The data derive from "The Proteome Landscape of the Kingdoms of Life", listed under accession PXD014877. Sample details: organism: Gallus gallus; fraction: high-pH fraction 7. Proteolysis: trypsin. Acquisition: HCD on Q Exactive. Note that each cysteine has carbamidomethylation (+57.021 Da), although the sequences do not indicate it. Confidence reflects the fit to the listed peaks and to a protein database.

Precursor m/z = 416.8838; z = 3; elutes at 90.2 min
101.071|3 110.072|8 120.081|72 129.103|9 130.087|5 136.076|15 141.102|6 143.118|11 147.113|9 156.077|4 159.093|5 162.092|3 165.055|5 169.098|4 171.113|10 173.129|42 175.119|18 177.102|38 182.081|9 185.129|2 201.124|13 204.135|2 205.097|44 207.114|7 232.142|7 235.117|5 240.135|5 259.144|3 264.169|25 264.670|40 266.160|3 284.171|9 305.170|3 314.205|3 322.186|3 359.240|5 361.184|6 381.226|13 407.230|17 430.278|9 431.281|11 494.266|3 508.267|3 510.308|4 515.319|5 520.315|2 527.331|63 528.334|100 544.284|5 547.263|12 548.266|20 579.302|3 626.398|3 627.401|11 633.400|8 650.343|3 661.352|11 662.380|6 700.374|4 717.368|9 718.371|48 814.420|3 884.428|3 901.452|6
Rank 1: FSLSNGVYPHK (99%)
Mods: none
Calculated mass: 1247.6299 Da
Mass error: -0.2 ppm
Share of listed intensity explained: 21%
Bond coverage: 8 of 10
Precursor neutral mass: 1247.630 Da
Order not shown by the fragments: F1-L3
Fragment matches: 147.11 -> y_1, 284.17 -> y_2, 381.23 -> y_3, 544.28 -> y_4, 322.19 -> y_5++, 700.37 -> y_6, 814.42 -> y_7, 901.45 -> y_8, 129.10 -> y_1-H2O, 130.09 -> y_1-NH3, 266.16 -> y_2-H2O, 884.43 -> y_8-NH3, 207.11 -> a_2, 110.07 -> imm H, 120.08 -> imm F, 136.08 -> imm Y